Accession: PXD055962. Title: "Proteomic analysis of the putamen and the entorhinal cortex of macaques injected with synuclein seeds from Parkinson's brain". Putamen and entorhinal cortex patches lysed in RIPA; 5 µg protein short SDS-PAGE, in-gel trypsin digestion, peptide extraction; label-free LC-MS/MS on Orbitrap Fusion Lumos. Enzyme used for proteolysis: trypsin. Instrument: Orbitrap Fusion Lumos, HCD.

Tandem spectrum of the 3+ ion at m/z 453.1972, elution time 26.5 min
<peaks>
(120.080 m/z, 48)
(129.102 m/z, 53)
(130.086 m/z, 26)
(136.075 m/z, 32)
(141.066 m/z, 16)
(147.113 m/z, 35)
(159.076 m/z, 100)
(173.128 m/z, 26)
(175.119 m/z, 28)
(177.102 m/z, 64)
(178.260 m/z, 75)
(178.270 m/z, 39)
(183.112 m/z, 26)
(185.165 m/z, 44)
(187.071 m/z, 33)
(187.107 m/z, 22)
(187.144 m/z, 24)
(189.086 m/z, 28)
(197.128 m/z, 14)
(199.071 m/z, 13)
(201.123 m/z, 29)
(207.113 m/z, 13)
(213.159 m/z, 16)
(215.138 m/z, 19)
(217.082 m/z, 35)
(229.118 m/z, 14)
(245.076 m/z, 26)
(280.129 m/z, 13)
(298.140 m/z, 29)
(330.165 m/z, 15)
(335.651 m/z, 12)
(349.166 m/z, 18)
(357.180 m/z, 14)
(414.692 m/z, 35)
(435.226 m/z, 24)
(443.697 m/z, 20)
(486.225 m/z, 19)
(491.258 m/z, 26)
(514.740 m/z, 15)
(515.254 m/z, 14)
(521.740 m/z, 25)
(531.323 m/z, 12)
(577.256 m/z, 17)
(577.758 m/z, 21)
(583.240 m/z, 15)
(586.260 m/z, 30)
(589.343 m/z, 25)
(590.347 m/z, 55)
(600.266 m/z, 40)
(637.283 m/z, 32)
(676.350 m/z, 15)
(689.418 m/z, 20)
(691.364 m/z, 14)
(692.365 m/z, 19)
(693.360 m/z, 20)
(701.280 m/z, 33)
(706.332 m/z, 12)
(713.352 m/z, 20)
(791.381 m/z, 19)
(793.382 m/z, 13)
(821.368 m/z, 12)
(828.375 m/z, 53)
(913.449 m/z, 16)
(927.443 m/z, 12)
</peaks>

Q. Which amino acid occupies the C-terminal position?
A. That is arginine (R).

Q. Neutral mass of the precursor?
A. First m/z − 1.00728, then × 3: 1356.570 Da.

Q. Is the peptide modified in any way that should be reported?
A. Yes, this peptide carries propionamide on C10.

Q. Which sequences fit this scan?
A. DAEDVDLNHC(pam)R
Posterior probability: 90%

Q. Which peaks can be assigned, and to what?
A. y1 (175.12); y2 (349.17); y3 (486.23); y4 (600.27); y5 (713.35); y5 2+ (357.18); y6 (828.38); y6 2+ (414.69); y7 (927.44); y8 2+ (521.74); y9 2+ (586.26); b2 (187.07); y4-NH3 (583.24); y9-H2O 2+ (577.26); a2 (159.08); y9-H2O 2+ isotope (577.76)

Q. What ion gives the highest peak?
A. mz=159.076; ion=a2; description=the first 2 residues (DA), charge 1+, minus CO

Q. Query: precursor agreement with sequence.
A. The m/z should be 453.1982 in theory, so the error is -2.2 ppm.